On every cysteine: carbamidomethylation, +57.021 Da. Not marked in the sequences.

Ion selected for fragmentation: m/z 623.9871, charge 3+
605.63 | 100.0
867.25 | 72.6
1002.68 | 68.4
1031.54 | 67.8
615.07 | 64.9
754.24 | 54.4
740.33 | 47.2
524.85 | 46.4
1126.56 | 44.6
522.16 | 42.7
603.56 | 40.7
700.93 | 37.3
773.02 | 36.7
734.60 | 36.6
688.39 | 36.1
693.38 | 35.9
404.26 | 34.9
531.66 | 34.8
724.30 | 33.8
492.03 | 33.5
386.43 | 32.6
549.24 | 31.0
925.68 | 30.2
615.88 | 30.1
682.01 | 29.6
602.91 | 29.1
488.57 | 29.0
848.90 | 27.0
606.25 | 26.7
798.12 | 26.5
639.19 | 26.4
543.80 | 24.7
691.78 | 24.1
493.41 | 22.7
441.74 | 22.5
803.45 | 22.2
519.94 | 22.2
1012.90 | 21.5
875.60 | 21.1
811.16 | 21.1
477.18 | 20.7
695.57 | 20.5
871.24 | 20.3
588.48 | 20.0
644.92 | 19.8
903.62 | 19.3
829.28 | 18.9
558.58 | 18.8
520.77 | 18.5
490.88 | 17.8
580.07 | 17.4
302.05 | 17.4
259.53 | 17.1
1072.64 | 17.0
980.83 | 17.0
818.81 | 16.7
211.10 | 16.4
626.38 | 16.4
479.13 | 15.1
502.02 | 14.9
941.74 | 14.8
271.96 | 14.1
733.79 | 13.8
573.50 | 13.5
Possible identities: {"ETATFLNLLLDEM[Oxidation]STR": "probable"}
Mods: oxidation on M13
Molecular formula: C80H132N20O29S
Theoretical neutral mass: 1868.9190 Da
Explained intensity: 16%
Bond coverage: 9 of 15
Stretches of unproven order: T2-A3, F5-L8, E12-S14
Marked peaks: 867.25 -> y7; 754.24 -> y6; 734.60 -> y12 2+; 848.90 -> b15 2+; 798.12 -> b14 2+; 639.19 -> y5; 871.24 -> y15 2+; 490.88 -> y8 2+; 302.05 -> b3

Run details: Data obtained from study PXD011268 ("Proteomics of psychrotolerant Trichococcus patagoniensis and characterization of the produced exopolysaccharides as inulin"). Sample organism: Trichococcus patagoniensis. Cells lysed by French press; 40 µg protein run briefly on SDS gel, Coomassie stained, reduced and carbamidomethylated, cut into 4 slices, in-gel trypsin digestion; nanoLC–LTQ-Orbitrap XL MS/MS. Sample details: strain: DSM 18806T; material: cells; treatment: growth at 0 °C; extract: French press lysate, in-gel tryptic digest; fraction: gel slice d. The enzyme used for digestion was trypsin. Frag. method: CID. Fragment m/z values are accurate only to about 0.5.